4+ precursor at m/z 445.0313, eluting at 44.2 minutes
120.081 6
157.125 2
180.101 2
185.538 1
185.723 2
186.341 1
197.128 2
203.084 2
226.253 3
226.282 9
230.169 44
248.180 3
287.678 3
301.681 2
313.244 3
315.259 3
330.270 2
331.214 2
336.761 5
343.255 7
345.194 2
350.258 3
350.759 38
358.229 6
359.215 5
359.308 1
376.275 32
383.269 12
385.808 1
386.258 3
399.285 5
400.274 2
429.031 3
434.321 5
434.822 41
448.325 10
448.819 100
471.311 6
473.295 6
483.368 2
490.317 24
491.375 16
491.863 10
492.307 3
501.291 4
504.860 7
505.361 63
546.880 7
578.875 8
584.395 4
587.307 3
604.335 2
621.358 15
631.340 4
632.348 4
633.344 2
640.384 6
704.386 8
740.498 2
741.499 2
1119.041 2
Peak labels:
376.275  y1+
490.317  y2+
621.358  y3+
343.255  b1+
350.759  b2++
399.285  b3++
448.819  b4++
505.361  b5++
578.875  b6++
473.295  y2-NH3+
604.335  y3-NH3+
315.259  a1+
429.031  p-CH4SO++++
197.128  int PV
230.169  cleaved tag
Candidates:
#1 [TMT6plex]-IK[TMT6plex]PVLM[Oxidation]MNK[TMT6plex]: very strong
PTMs: a TMT 6/10/11-plex tag on the N-terminus, a TMT 6/10/11-plex tag on K2, oxidation on M6 and a TMT 6/10/11-plex tag on K9
Chemical formula: C72[13C]12H148N15[15N]3O18S2
Theoretical neutral mass: 1776.0974 Da
Precursor mass error: -0.7 ppm
Share of listed intensity explained: 60%
Bond coverage: 8 of 8
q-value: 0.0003
Species: Homo sapiens

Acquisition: The sample analysed here came from Homo sapiens. Digestion: trypsin. Mass spectrometer Orbitrap Fusion, fragmentation HCD.